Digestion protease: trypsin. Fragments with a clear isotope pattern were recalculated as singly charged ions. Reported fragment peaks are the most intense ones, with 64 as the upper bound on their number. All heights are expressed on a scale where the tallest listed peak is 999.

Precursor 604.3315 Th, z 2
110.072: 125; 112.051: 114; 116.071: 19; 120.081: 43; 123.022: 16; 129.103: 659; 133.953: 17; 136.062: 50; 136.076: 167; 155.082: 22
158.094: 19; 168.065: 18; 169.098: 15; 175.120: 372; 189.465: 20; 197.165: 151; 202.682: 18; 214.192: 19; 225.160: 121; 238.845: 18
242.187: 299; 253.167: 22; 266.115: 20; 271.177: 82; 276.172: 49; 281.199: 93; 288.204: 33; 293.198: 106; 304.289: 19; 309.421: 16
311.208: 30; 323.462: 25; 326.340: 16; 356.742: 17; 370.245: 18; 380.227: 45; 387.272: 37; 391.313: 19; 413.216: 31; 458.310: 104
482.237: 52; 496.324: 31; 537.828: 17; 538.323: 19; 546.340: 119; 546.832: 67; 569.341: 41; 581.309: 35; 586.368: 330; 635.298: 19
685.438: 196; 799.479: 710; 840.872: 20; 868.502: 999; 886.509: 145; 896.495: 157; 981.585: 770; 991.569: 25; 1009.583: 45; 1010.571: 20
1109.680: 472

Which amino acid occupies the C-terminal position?
Arginine, R.

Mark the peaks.
175.12 y1 | 288.20 y2 | 387.27 y3 | 458.31 y4 | 586.37 y5 | 685.44 y6 | 799.48 y7 | 242.19 b2 | 158.09 y1-NH3 | 271.18 y2-NH3 | 370.25 y3-NH3 | 569.34 y5-NH3 | 868.50 y8-H3PO4 | 981.59 y9-H3PO4 | 225.16 b2-NH3 | 311.21 b3-H3PO4 | 214.19 a2 | 413.22 int. NVQA

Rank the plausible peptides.
KLS(ph)NVQAVIR
Certainty: 0.99
Alternatives: -

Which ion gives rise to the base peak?
The signal at m/z 868.502 is annotated y8-H3PO4: the last 8 residues (SNVQAVIR), charge 1+ after loss of phosphoric acid.